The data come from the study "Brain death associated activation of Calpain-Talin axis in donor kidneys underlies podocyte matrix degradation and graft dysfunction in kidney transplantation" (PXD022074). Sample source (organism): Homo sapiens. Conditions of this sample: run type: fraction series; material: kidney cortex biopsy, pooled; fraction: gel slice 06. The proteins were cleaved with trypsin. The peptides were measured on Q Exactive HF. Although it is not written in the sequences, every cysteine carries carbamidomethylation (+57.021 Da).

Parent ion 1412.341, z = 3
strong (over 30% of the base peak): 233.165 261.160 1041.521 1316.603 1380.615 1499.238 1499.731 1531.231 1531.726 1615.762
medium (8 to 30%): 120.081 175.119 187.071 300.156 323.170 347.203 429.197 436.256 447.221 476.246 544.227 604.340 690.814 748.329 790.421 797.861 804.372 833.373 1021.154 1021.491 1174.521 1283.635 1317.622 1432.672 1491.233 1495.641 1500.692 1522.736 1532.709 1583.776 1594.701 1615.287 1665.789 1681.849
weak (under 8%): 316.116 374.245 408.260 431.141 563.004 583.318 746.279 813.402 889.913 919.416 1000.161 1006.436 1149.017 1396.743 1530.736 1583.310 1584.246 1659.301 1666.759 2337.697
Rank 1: FILGEEDDSPAPPQLFTELDELLAVDGQEM(+15.99)EWKETAR (0.90)
Calculated monoisotopic mass: 4233.9940 Da; Cleavages seen: 16 of 36; Protein match: Electrogenic sodium bicarbonate cotransporter 1 (SLC4A4, Q9Y6R1); Protein positions: 94-130; Neutral mass: 4234.001 Da; Residues whose order the peaks leave open: F1-I2, G4-D7, P10-A11, P12-L22, G27-E31, T35-A36
Peaks accounted for:
y1: 175.119
y3: 347.203
y4: 476.246
y5: 604.340
y6: 790.421
y11: 1380.615
y11²⁺: 690.814
y12: 1495.641
y12²⁺: 748.329
y13: 1594.701
y13²⁺: 797.861
y14²⁺: 833.373
y15²⁺: 889.913
y26²⁺: 1531.231
y28²⁺: 1615.287
b2: 261.160
b3: 374.245
b7: 804.372
b8: 919.416
b9: 1006.436
b11: 1174.521
y26-CH4SO²⁺: 1499.238
y26-NH3²⁺: 1522.736
a2: 233.165
int. GE: 187.071
int. LGE: 300.156
int. PPQ: 323.170
int. LGEE: 429.197
int. GEED: 431.141
int. PPQL: 436.256
imm. F: 120.081
y26-CH4SO²⁺ 13C: 1499.731
y26²⁺ 13C: 1531.726